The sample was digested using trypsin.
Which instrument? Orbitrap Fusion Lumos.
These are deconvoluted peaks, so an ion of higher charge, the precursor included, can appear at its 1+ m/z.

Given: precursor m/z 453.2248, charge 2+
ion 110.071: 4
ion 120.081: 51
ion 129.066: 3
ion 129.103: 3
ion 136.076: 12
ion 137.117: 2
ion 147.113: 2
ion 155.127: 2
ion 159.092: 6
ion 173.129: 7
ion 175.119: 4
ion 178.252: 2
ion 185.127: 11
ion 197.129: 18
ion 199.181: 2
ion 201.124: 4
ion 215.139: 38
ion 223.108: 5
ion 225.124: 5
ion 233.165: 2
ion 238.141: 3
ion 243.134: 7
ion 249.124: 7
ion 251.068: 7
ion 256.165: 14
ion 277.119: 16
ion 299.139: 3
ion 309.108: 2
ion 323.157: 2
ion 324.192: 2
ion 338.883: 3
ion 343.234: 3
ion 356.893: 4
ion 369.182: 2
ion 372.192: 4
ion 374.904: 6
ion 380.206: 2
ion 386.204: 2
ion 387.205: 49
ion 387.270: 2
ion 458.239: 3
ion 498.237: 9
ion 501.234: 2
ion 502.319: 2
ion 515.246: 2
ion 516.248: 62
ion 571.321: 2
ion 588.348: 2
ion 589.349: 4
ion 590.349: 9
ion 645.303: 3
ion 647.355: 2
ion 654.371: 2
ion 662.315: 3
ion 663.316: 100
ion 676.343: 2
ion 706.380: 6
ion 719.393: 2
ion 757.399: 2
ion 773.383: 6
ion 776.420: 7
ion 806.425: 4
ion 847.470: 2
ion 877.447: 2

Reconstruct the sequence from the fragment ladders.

The precursor appears at m/z 453.2248 with charge 2+; its neutral mass is 904.435 Da.

In the y series, reading runs from the C-terminus and begins at water plus a proton (19.018):
y1 185.127: +166.109 = R(+10.01)
y2 256.165: +71.038 = A
y3 387.205: +131.040 = M
y4 516.248: +129.043 = E
y5 663.316: +147.068 = F
Interval from the last y ion to the full peptide (MH+): 242.13 = a gap that could be E + L/I, or K + N

Putting the steps together: <242.13>FEMAR(+10.01). This is not a full sequence.

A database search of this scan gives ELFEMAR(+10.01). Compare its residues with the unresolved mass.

242.13 Da is EL, whose residues add up to 242.127.
Its calculated mass is 904.435 Da, and the precursor gives 904.435.

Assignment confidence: firm, 99%
Fragment matches: y5 (663.316) | y4 (516.248) | immonium F (120.081) | y3 (387.205) | a2 (215.139) | internal-FE (277.119) | y2 (256.165) | y1 (185.127) | y4-18 (498.237) | b2 (243.134) | internal-FE-28 (249.124) | b2-18 (225.124) | b3-18 (372.192) | y5-18 (645.303) | b4-18 (501.234) | y5-18^2+ (323.157)